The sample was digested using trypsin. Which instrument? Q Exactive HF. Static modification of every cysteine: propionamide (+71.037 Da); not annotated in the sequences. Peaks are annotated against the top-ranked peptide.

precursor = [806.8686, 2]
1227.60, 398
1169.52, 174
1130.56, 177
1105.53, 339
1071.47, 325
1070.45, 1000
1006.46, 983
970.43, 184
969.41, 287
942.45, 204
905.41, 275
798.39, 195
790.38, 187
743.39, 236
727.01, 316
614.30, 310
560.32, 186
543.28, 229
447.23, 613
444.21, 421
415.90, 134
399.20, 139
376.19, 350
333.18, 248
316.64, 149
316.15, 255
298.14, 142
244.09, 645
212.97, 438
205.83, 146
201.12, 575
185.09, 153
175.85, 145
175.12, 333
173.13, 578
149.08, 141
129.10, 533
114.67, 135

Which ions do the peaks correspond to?
* 173.13 = a(2)
* 175.12 = y(1)
* 201.12 = b(2)
* 244.09 = int(DQ)
* 298.14 = b(3)-H2O
* 316.15 = b(3)
* 376.19 = y(3)
* 444.21 = b(4)
* 447.23 = y(4)
* 543.28 = b(5)
* 560.32 = y(5)
* 905.41 = y(8)-CH4SO
* 969.41 = y(8)
* 1006.46 = y(9)-CH4SO
* 1070.45 = y(9)
* 1105.53 = y(10)-CH4SO
* 1169.52 = y(10)

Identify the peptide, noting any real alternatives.
SLDQVTDM(+15.99)M(+15.99)IANSR (0.99)

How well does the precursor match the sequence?
Computed m/z 806.8689, giving -0.4 ppm error.

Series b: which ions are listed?
b2, b3, b4 and b5.